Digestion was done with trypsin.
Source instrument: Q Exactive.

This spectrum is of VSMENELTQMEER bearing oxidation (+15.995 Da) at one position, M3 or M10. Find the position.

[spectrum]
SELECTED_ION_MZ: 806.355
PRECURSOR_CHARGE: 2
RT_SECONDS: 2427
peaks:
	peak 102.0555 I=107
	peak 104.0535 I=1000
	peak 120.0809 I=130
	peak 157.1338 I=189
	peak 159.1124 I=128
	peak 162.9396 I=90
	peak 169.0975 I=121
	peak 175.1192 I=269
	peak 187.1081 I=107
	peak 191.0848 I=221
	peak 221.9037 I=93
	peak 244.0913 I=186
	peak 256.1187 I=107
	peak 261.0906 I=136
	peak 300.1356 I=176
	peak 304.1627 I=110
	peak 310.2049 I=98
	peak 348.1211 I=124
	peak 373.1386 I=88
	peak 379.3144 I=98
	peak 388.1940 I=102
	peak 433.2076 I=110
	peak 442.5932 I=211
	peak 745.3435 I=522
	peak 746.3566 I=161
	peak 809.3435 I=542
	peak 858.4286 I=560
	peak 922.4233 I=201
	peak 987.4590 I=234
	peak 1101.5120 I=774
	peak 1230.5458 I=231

The peptide is VSMENELTQM(+15.99)EER, with the modification on M10. Agreement with y6 at 809.3435 and y7 at 922.4233 is found for M10 but not for M3.

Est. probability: 99%
Ions assigned: {"175.1192": "y1", "304.1627": "y2", "433.2076": "y3", "809.3435": "y6", "922.4233": "y7", "187.1081": "b2", "745.3435": "y6-CH4SO", "858.4286": "y7-CH4SO", "1101.5120": "y9-CH4SO", "169.0975": "b2-H2O", "300.1356": "b3-H2O", "159.1124": "a2", "348.1211": "SME internal", "373.1386": "ENE internal", "102.0555": "Imm-E", "104.0535": "Imm-M"}